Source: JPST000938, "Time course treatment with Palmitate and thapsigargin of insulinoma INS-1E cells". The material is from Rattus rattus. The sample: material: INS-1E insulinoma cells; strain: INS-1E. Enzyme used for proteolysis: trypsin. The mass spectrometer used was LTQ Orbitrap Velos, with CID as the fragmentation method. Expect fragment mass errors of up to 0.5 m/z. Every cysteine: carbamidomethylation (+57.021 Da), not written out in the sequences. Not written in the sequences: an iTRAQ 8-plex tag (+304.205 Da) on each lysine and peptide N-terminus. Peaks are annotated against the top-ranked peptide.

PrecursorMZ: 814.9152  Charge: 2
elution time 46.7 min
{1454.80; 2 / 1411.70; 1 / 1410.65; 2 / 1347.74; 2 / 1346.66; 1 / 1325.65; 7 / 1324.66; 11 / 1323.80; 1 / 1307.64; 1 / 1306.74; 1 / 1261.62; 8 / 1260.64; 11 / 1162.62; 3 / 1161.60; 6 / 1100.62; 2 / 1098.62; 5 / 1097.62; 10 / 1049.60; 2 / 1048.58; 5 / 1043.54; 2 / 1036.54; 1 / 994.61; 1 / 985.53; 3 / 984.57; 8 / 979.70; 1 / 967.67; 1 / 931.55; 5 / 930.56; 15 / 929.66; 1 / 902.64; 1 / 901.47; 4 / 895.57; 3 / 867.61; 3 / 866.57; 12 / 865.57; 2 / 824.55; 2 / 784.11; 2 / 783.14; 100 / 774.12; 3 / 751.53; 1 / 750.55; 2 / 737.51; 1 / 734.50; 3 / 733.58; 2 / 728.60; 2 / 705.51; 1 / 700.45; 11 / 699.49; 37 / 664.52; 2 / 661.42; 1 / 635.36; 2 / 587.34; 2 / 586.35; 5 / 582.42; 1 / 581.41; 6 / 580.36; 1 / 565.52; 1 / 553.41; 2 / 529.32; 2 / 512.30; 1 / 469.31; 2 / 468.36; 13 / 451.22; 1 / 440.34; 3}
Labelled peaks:
m/z 529.32: y4
m/z 586.35: y5
m/z 699.49: y6
m/z 901.47: y8
m/z 1048.58: y9
m/z 1161.60: y10
m/z 468.36: b1
m/z 581.41: b2
m/z 728.60: b3
m/z 930.56: b5
m/z 1043.54: b6
m/z 1100.62: b7
m/z 1454.80: b10
m/z 440.34: a1
m/z 469.31: b1 isotope
m/z 582.42: b2 isotope
m/z 587.34: y5 isotope
m/z 902.64: y8 isotope
m/z 931.55: b5 isotope
m/z 1049.60: y9 isotope
m/z 1162.62: y10 isotope
Interpretation: YIM(ox)SDLGPQER
Reliability: 99%
Lower-ranked matches: none
Calculated mass: 1627.8183 Da | Mass error: -1.5 ppm | Matched intensity: 34% | Bonds covered: 7 of 10 | Precursor neutral mass: 1627.816 Da